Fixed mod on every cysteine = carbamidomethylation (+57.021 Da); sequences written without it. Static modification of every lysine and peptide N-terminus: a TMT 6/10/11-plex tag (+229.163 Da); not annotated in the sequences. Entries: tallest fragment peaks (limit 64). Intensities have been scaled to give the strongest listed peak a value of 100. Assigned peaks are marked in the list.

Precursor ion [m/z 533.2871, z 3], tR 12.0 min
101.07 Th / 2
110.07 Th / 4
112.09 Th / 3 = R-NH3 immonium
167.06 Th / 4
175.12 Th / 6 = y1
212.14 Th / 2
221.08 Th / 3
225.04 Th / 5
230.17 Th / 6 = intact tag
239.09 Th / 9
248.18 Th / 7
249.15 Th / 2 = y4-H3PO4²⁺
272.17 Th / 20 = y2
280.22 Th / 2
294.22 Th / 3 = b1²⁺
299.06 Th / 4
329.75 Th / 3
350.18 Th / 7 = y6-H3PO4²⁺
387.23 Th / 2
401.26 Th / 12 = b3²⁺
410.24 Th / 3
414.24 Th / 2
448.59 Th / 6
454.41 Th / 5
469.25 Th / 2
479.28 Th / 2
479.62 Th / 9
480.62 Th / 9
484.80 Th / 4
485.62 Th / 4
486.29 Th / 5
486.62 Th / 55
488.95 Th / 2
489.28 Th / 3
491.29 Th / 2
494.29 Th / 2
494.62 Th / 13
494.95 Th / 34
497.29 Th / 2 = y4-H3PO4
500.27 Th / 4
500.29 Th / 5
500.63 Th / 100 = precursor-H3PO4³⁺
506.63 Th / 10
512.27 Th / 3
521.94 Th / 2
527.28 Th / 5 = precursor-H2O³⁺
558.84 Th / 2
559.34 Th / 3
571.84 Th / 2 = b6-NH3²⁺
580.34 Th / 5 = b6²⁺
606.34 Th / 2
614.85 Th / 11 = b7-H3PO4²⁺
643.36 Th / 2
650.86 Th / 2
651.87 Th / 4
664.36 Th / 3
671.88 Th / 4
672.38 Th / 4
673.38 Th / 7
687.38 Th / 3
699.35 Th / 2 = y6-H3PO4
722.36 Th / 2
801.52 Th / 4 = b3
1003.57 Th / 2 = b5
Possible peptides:
  KVDSDRS[Phospho]PR, confident
Mods: phosphorylation on S7; Precursor mass error: +0.3 ppm; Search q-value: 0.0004; Protein: Lipase maturation factor (lmf2b, F1Q4Q4); Order taken from the database: V2-D3, S4-D5

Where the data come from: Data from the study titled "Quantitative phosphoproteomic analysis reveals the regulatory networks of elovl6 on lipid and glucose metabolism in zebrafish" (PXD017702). Species: Danio rerio. Liver lysis in 8 M urea, trypsin digestion, TMT labelling and pooling, high-pH reverse-phase fractionation into 6 fractions, IMAC phosphopeptide enrichment; nanoLC (EASY-nLC 1000) Q Exactive Plus DDA, HCD. Recorded for this sample: material: liver; extract: IMAC phosphopeptide enrichment; tmt mix: wild type and elovl6 knockout livers. For digestion, trypsin was used. Which instrument and fragmentation? Q Exactive Plus and HCD.